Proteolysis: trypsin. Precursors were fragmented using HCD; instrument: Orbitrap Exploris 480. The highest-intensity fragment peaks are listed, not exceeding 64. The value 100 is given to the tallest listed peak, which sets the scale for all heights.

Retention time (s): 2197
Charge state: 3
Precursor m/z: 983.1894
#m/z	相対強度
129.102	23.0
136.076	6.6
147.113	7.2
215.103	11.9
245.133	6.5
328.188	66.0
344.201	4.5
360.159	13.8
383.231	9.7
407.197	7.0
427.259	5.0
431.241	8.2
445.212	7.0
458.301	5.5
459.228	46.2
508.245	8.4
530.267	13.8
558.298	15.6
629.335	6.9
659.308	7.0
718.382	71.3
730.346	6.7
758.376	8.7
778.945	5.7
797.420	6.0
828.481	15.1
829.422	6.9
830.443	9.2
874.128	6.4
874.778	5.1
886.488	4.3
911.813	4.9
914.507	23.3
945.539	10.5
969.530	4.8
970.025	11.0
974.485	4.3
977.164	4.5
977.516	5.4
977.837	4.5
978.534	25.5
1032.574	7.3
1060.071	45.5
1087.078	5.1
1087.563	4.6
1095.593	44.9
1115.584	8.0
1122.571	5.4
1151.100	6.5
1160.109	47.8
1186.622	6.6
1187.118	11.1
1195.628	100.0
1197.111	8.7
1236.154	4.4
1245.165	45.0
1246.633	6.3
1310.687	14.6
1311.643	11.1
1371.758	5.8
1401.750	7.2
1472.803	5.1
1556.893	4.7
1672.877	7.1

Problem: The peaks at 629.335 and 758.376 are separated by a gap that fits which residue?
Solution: Gap: 129.041 | Match: glutamate (E) | Residue mass: 129.043

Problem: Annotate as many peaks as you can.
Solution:
ion	m/z
y1+ +K	147.113
y3+ +ME	407.197
y4+ +T	508.245
y6+ +PL	718.382
y12+	1371.758
y14+ +GK	1556.893
y14++	778.945
y15++ +V	828.481
y17++ +GD	914.507
y18++ +Q	978.534
y19++ +Y	1060.071
y20++ +A	1095.593
y21++ +E	1160.109
y22++ +A	1195.628
y23++ +V	1245.165
y24++ +M	1310.687
y24+++	874.128
y25+++ +L	911.813
b2+ +VD	215.103
b3+ +L	328.188
b4+ +M	459.228
b5+ +V	558.298
b6+ +A	629.335
b7+ +E	758.376
b8+ +A	829.422
b21++	1115.584
y1-H2O+	129.102
y18-H2O++	969.530
y18-NH3++	970.025
y20-NH3++	1087.078
y21-H2O++	1151.100
y22-H2O++	1186.622
y22-NH3++	1187.118
y23-H2O++	1236.154
prec-NH3+++	977.516
internal LM	245.133
internal LMV	344.201
internal DLM	360.159
immonium Y	136.076

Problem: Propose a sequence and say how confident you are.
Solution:
#1 VDLMVAEAYQGDVGKGIVRIDPLTMEK: almost certain